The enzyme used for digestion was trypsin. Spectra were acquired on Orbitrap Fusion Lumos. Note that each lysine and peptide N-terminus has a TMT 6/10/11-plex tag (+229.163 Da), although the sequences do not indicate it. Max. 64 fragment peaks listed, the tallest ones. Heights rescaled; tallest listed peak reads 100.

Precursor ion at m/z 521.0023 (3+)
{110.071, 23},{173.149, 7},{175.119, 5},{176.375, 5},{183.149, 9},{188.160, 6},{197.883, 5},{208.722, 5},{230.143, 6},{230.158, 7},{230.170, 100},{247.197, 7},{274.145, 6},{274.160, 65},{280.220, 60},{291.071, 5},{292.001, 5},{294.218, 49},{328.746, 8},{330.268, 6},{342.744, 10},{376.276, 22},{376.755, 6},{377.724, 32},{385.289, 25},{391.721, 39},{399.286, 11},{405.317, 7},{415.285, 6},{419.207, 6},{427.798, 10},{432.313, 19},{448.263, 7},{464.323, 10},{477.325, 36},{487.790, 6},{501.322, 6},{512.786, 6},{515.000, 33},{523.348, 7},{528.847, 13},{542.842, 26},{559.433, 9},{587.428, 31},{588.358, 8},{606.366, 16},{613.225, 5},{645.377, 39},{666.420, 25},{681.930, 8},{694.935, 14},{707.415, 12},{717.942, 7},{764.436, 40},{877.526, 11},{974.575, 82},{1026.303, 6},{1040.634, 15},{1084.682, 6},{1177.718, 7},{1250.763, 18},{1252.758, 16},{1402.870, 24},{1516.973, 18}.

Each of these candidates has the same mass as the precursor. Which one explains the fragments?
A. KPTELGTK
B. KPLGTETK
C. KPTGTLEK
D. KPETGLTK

Answer B: KPLGTETK. Count of matched b and y ions: 10 for A, 15 for B, 8 for C and 10 for D.

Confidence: very strong
Fragment ions: 230.170 [cleaved tag] | 974.575 [y7] | 294.218 [b1^2+] | 764.436 [y5] | 477.325 [y2] | 515.000 [precursor-H2O^3+] | 587.428 [b1] | 542.842 [b6^2+] | 376.276 [y1] | 606.366 [y3] | 707.415 [y4] | 399.286 [b3^2+] | 877.526 [y6] | 427.798 [b4^2+] | 342.744 [b2^2+] | 559.433 [a1] | 588.358 [y3-H2O] | 230.158 [y2-H2O^2+] | 1084.682 [b6] | 487.790 [y7^2+]